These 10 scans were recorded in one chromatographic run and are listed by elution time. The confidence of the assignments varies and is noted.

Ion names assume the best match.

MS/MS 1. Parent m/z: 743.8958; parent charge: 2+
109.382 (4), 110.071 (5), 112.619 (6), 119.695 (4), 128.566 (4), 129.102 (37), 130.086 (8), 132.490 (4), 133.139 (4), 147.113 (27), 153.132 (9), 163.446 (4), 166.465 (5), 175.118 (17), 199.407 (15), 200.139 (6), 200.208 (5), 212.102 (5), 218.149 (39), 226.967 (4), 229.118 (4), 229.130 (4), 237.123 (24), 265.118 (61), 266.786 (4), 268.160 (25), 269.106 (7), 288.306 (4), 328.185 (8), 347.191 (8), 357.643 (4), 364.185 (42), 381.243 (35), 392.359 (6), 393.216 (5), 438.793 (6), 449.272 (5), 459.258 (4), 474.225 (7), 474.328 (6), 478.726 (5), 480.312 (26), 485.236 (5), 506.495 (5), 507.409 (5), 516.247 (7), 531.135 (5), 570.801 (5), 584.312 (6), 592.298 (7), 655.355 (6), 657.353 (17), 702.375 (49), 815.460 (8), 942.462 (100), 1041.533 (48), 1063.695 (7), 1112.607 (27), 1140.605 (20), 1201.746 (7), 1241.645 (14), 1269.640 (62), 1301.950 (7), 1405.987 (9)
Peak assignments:
* 129.102 = y1-H2O
* 130.086 = y1-NH3
* 147.113 = y1
* 200.139 = y2-H2O
* 218.149 = y2
* 328.185 = internal EVV
* 347.191 = y3
* 570.801 = b10 2+
* 584.312 = b4
* 655.355 = b5
* 657.353 = y6-NH3
* 942.462 = b8
* 1041.533 = b9
* 1112.607 = a10
* 1140.605 = b10
* 1241.645 = a11
* 1269.640 = b11
First choice: (cam)-RIQEAGTEVVEAK (long shot, 35%); else RIQE(cam)AGTEVVEAK (long shot, 10%)
Too few site-determining ions to place the modification firmly.

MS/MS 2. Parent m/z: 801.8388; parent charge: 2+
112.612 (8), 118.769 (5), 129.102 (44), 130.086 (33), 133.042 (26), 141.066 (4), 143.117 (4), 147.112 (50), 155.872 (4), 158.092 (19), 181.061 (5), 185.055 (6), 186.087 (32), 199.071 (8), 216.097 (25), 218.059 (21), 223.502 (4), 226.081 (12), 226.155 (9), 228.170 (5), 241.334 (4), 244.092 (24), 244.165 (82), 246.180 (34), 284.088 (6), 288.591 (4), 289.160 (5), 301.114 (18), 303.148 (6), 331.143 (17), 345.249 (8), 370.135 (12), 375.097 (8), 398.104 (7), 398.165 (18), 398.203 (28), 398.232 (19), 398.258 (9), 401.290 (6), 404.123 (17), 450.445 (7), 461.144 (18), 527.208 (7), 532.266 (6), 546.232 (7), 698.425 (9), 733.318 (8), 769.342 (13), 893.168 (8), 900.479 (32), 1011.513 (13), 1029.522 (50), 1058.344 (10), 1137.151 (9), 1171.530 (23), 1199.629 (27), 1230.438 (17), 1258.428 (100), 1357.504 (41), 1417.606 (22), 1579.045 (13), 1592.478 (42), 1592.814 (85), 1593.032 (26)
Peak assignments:
* 129.102 = y1-H2O
* 130.086 = y1-NH3
* 147.112 = y1
* 158.092 = a2
* 186.087 = b2
* 228.170 = y2-H2O
* 246.180 = y2
* 284.088 = b3-NH3
* 301.114 = b3
* 331.143 = internal MQA
* 345.249 = y3
* 1058.344 = b9
* 1171.530 = y10
* 1230.438 = a11
* 1258.428 = b11
* 1357.504 = b12
* 1417.606 = y12
First choice: NADMSEEMQAEVVK with a sodium ion in place of a proton (+21.982 Da) (unlocalised) (very likely, 90%)

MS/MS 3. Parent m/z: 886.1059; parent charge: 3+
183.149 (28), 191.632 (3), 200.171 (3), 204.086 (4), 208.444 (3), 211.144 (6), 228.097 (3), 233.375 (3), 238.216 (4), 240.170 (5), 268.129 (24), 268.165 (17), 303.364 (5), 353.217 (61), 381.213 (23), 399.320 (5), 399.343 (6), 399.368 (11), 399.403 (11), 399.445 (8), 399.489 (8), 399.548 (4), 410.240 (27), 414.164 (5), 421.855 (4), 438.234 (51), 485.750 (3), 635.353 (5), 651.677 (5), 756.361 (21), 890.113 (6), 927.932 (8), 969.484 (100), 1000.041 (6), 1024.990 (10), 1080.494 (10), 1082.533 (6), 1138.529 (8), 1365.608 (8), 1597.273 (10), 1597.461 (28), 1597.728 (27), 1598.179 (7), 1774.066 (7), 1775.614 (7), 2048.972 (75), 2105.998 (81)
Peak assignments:
* 183.149 = internal PL-CO
* 211.144 = internal PL
* 268.129 = internal P(ox)GP
* 268.165 = internal GPL
* 381.213 = internal IP(ox)GP
* 410.240 = a5
* 414.164 = internal P(ox)GQD
* 438.234 = b5
* 756.361 = y7
* 969.484 = y9
* 1024.990 = y20 2+
* 1365.608 = y13-NH3
* 2048.972 = y20
* 2105.998 = y21
First choice: GIP(ox)GPLGPVGEVGQP(ox)GQDGRP(ox)GPQGER (long shot, 20%); else GIPGP(ox)LGPVGEVGQP(ox)GQDGRP(ox)GPQGER (long shot, 15%)
Too few site-determining ions to place the modification firmly.

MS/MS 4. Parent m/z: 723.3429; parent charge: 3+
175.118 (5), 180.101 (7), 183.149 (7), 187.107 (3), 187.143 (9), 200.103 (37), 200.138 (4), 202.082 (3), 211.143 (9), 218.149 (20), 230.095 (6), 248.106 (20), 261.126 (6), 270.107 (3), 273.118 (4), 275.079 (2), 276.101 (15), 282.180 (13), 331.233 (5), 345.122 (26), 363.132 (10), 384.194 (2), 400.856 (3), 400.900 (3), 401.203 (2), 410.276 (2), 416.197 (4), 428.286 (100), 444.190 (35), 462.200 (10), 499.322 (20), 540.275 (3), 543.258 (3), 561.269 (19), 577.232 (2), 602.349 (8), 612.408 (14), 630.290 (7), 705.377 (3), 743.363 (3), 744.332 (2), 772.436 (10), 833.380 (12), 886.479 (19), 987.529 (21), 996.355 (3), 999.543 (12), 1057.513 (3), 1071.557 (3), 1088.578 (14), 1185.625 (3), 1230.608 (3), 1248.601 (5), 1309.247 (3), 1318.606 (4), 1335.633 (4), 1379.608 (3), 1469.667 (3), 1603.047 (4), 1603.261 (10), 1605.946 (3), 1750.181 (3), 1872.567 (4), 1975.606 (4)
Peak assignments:
* 183.149 = internal PL-CO
* 187.107 = internal SV
* 200.138 = y2-H2O
* 202.082 = internal SN
* 211.143 = internal PL
* 218.149 = y2
* 248.106 = a2
* 273.118 = internal SNA
* 275.079 = internal NC(cam)
* 276.101 = b2
* 282.180 = internal LAP
* 331.233 = y3
* 345.122 = b3-H2O
* 363.132 = b3
* 410.276 = y4-H2O
* 428.286 = y4
* 444.190 = b4-H2O
* 462.200 = b4
* 499.322 = y5
* 543.258 = b5-H2O
* 561.269 = b5
* 612.408 = y6
* 630.290 = b6-H2O
* 744.332 = b7-H2O
* 772.436 = y7
* 833.380 = b8
* 886.479 = y8
* 987.529 = y9
* 1071.557 = y10-NH3
* 1088.578 = y10
* 1248.601 = y11
* 1318.606 = y12-NH3
* 1335.633 = y12
First choice: (cam)-SMSVVSNASC(cam)TTNC(cam)LAPLAK (likely, 70%)

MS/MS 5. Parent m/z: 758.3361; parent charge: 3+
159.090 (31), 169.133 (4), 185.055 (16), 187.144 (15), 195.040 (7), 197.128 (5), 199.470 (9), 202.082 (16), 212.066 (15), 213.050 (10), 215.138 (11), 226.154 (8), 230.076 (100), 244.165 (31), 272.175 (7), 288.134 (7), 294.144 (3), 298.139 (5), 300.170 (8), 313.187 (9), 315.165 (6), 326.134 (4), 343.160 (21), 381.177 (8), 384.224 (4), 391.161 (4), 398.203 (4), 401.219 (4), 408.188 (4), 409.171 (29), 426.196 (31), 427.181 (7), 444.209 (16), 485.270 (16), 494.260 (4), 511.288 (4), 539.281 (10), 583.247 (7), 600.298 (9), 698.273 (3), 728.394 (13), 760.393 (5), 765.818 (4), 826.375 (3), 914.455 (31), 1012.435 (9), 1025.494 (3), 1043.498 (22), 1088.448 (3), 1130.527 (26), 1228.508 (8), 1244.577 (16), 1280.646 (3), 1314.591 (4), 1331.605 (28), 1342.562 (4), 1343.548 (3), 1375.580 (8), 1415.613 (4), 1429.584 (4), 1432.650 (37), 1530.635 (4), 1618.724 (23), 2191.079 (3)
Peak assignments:
* 159.090 = imm. W
* 187.144 = internal LT-CO
* 197.128 = internal LT-H2O
* 202.082 = a2
* 212.066 = b2-H2O
* 213.050 = b2-NH3
* 215.138 = internal LT
* 226.154 = y2-H2O
* 230.076 = b2
* 244.165 = y2
* 272.175 = internal LW-CO
* 288.134 = internal WT
* 300.170 = internal LW
* 313.187 = y3-H3PO4
* 315.165 = a3
* 326.134 = b3-NH3
* 343.160 = b3
* 384.224 = y4-H3PO4
* 401.219 = internal TLW
* 426.196 = b4-H2O
* 427.181 = b4-NH3
* 444.209 = b4
* 485.270 = y5-H3PO4
* 539.281 = b5-H2O
* 583.247 = y5
* 600.298 = y6-H3PO4
* 698.273 = y6
* 728.394 = y7-H3PO4
* 765.818 = y14 2+
* 826.375 = y7
* 914.455 = y9-H3PO4
* 1012.435 = y9
* 1043.498 = y10-H3PO4
* 1130.527 = y11-H3PO4
* 1228.508 = y11
* 1244.577 = y12-H3PO4
* 1331.605 = y13-H3PO4
* 1342.562 = y12
* 1429.584 = y13
* 1432.650 = y14-H3PO4
* 1530.635 = y14
* 1618.724 = y15-H3PO4
First choice: DNLTLWTSNSEGEKDTAS(ph)PK (near certain, 99%)
Precursor mass error: -1.4 ppm | Explained intensity: 82% | From protein: 14-3-3 epsilon 2 (Q95W36) | Order taken from the database: D1-N2, L5-W6, S10-E11, G12-E13, T16-S18, P19-K20

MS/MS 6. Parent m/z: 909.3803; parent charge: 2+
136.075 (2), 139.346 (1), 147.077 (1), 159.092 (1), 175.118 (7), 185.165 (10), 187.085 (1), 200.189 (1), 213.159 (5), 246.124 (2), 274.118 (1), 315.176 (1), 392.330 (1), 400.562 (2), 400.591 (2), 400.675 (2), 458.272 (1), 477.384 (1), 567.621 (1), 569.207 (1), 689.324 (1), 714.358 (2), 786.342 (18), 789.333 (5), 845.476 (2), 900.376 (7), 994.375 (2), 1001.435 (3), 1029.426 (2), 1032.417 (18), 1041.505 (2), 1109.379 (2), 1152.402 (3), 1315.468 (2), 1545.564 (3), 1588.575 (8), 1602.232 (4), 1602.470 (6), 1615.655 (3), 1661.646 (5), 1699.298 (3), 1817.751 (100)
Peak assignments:
* 136.075 = imm. Y
* 159.092 = imm. W
* 175.118 = y1
* 185.165 = a2
* 213.159 = b2
* 786.342 = b6
* 789.333 = y6
* 900.376 = b7
* 1001.435 = a8
* 1029.426 = b8
* 1032.417 = y8
* 1152.402 = y9-NH3
* 1315.468 = y10-NH3
* 1588.575 = y12-NH3
* 1817.751 = precursor
First choice: LVSWYDNEFGYSC(cam)R and a sodium ion in place of a proton (+21.982 Da), position not fixed by the fragments (toss-up, 40%)

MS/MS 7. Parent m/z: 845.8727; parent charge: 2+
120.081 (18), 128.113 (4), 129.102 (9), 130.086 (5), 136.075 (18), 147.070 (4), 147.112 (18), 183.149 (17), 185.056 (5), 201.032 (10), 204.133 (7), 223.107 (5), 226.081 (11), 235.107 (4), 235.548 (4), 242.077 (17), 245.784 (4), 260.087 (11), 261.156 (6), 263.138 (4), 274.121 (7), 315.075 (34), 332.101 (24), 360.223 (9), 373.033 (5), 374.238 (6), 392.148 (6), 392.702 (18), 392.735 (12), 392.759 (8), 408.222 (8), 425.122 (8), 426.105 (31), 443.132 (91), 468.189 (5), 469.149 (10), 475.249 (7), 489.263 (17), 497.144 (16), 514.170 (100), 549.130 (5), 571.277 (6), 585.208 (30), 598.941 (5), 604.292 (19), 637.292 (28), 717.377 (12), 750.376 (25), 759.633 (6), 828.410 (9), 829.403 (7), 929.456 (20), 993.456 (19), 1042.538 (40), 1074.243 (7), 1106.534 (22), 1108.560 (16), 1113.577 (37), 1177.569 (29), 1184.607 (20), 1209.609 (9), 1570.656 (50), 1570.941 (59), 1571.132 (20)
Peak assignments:
* 129.102 = y1-H2O
* 130.086 = y1-NH3
* 147.112 = y1
* 201.032 = b2
* 315.075 = b3
* 374.238 = y3
* 425.122 = b4-H2O
* 426.105 = b4-NH3
* 443.132 = b4
* 489.263 = y4
* 497.144 = b5-NH3
* 514.170 = b5
* 585.208 = b6
* 604.292 = y5
* 717.377 = y6
* 828.410 = y7-H2O
* 929.456 = y8-CH4SO
* 993.456 = y8
* 1042.538 = y9-CH4SO
* 1106.534 = y9
* 1113.577 = y10-CH4SO
* 1177.569 = y10
* 1184.607 = y11-CH4SO
First choice: C(pyrocam)GNQAALM(ox)ELDDNLK (likely, 75%)

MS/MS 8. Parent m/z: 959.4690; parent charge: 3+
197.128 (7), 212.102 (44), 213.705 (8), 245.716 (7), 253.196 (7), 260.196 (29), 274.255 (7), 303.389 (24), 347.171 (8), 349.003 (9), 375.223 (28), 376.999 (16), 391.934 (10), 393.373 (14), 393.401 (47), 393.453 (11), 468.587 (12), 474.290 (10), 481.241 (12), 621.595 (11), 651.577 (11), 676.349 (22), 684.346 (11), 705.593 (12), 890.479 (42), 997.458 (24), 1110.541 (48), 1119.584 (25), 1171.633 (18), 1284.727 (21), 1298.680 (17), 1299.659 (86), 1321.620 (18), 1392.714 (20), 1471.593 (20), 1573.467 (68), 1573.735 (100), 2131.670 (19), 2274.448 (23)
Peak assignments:
* 260.196 = y2
* 375.223 = y3
* 474.290 = y4
* 676.349 = y6
* 890.479 = y8
* 997.458 = b10
* 1110.541 = b11
* 1119.584 = y10
First choice: LKPNEGN(deam)GADLPNYSWTQTLSDVDIK (likely, 75%); else LKPN(deam)EGNGADLPNYSWTQTLSDVDIK (long shot, 15%)
Too few site-determining ions to place the modification firmly.
From protein: Nuclear migration protein nudC (G4LYV3)

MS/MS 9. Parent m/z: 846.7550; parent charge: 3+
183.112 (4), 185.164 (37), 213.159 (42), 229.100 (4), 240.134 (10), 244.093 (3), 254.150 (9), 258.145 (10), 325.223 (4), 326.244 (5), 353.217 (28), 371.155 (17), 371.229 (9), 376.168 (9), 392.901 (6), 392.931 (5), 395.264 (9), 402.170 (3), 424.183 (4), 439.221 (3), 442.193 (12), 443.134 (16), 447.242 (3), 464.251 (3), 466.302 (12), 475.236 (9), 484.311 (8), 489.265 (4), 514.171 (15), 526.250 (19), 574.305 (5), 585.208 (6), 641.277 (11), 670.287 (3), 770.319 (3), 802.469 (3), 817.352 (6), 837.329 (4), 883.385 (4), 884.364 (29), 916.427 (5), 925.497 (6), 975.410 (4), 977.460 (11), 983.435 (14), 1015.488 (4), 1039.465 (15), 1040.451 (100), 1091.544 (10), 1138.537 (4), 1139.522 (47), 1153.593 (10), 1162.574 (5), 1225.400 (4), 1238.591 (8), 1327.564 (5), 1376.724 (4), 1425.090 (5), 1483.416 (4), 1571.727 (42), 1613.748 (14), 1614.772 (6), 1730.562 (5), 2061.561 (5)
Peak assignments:
* 185.164 = a2
* 213.159 = b2
* 229.100 = internal PM
* 244.093 = internal NE
* 258.145 = y2-H2O
* 326.244 = b3
* 371.155 = internal PSAD
* 376.168 = internal PMF
* 395.264 = b4-H2O
* 439.221 = y3
* 442.193 = internal PSADA
* 466.302 = b5-H2O
* 475.236 = internal PMFV
* 484.311 = b5
* 526.250 = y4
* 574.305 = internal PMFVV
* 641.277 = y5
* 770.319 = y6
* 884.364 = y7
* 925.497 = b10
* 983.435 = y8
* 1040.451 = y9
* 1139.522 = y10
* 1153.593 = b12
* 1238.591 = y11
* 1613.748 = y14
First choice: VIISAPSADAPMFVVGVNEN(deam)SYEK (near certain, 99%)
Precursor mass error: +2.8 ppm | Explained intensity: 61% | Order taken from the database: V1-I2, S4-A5, P6-A10, P11-M12, Y22-K24

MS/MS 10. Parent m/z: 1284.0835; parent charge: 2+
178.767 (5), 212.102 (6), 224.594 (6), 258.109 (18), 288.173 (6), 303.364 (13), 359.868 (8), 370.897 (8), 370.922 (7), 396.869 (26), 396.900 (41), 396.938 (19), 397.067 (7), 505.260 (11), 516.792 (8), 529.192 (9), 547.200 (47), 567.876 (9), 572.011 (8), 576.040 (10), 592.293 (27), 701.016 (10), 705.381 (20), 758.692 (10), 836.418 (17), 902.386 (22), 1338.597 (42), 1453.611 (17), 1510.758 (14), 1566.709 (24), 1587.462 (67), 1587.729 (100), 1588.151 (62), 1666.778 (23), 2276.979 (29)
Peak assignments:
* 258.109 = b2
* 505.260 = y5
* 529.192 = b5-H2O
* 547.200 = b5
* 592.293 = y6
* 705.381 = y7
* 836.418 = y8
* 902.386 = b9
* 1338.597 = y13
* 1453.611 = y14
* 1566.709 = y15
First choice: (cam)-AESSDVANAVLDGADC(cam)VMLSGETAK (long shot, 35%)

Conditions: Source organism: Schistosoma mansoni. The sample: material: esophageal fragment of adult worm; time: adult, 45 days after mouse infection. The protein sample was treated with trypsin for digestion. The instrument in this experiment was Q Exactive HF.